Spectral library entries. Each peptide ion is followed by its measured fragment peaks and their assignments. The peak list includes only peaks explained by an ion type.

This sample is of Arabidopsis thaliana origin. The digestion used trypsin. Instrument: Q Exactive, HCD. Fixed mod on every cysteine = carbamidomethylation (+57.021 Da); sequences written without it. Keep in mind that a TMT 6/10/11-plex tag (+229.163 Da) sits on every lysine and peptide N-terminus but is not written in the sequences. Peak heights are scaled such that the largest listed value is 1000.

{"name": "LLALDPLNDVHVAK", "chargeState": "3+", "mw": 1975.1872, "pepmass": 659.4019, "mz": [110.071,183.148,209.139,211.144,229.118,230.077,230.170,237.134,315.261,325.187,342.223,343.256,376.274,391.758,440.212,447.312,456.336,466.204,506.295,527.377,546.380,611.360,640.457,676.339,683.436,715.911,751.939,755.485,765.448,782.509,800.965,852.543,897.533,965.622,1011.573,1079.660,1194.689,1221.708,1293.766,1294.765], "intensity": [301,39,90,36,33,28,156,129,32,31,190,109,203,41,134,647,146,22,24,171,487,145,127,28,300,53,20,1000,27,52,21,30,59,86,48,40,215,36,90,90], "ion": ["H immonium","internal-PL-CO","internal-VH-CO","internal-PL","internal-LD","internal-ND","whole tag","internal-VH","a1","internal-PLN","y4(2+)","b1","y1","y5(2+)","internal-DPLN","y2","b2","internal-NDVH","y7(2+)","b3","y3","y9(2+)","b4","internal-PLNDVH","y4","b11(2+)","y12-H2O(2+)","b5","b12(2+)","y5","b13(2+)","b6","y6","b7","y7","b8","b9","y9","b10","b10 iso1"]}
Confidence: 0.99

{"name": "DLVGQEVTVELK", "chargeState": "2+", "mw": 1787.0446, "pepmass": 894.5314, "mz": [230.169,345.197,376.275,430.283,458.281,489.356,529.353,557.346,614.367,618.405,717.470,742.425,818.512,871.470,885.522,886.009,917.579,970.538,1046.621,1053.556,1071.580,1170.657,1174.667,1231.702,1299.686,1330.759,1412.772], "intensity": [1000,435,523,169,459,364,103,385,155,331,195,291,232,360,169,155,200,188,98,78,163,133,107,443,151,190,86], "ion": ["whole tag","b1","y1","a2","b2","y2","a3","b3","b4","y3","y4","b5","y5","b6","p-H2O(2+)","p-NH3(2+)","y6","b7","y7","b8-H2O","b8","b9","y8","y9","b10","y10","b11"]}
Confidence: 0.99

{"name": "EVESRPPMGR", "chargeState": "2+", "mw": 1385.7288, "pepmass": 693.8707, "mz": [175.119,230.170,231.170,357.193,359.206,458.277,540.266,557.286,587.322,684.855,685.357,800.417,830.451,1212.616], "intensity": [332,428,121,93,187,93,78,185,167,345,1000,88,109,100], "ion": ["y1","whole tag","whole tag iso1","y6(2+)","b1","b2","y5-NH3","y5","b3","p-H2O(2+)","p-NH3(2+)","y7","b5","b9"]}
Confidence: 0.98

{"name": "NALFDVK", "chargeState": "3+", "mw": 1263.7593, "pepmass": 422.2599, "mz": [120.081,230.170,235.107,263.102,316.217,344.212,359.249,376.275,387.255,415.250,475.343,500.340,528.334,572.361,590.371,647.406,675.402,719.432,737.440,773.397,790.429], "intensity": [276,151,31,71,39,353,19,728,307,1000,370,130,549,36,309,19,50,23,78,11,183], "ion": ["F immonium","whole tag","internal-FD-CO","internal-FD","a1","b1","y1-NH3","y1","a2","b2","y2","a3","b3","y3-H2O","y3","a4","b4","y4-H2O","y4","b5-NH3","b5"]}
Confidence: 0.99

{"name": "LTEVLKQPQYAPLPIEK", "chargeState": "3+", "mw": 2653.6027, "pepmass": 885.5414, "mz": [183.149,211.143,226.117,230.170,315.258,343.254,358.229,376.276,389.181,460.220,487.304,505.318,571.882,573.345,635.910,672.413,715.455,748.465,785.496,828.548,829.997,865.517,879.869,914.047,925.593,970.582,992.109,996.631,1041.641,1142.758,1156.697,1159.688,1270.810,1384.801], "intensity": [89,72,66,580,83,200,81,319,49,63,50,232,286,149,756,200,1000,541,129,110,527,812,155,53,955,217,63,257,46,132,96,157,201,250], "ion": ["internal-PL-CO","internal-PL","internal-QP","whole tag","a1","b1","y4(2+)","y1","internal-PQY","internal-PQYA","y2-H2O","y2","b6(2+)","b3","b7(2+)","b4","y4","b9(2+)","b5","y5","b10(2+)","b11(2+)","p-NH3(3+)","b12(2+)","y6","b13(2+)","y13(2+)","y7","y14(2+)","b6","y16(2+)","y8","b7","y10"]}
Confidence: 0.99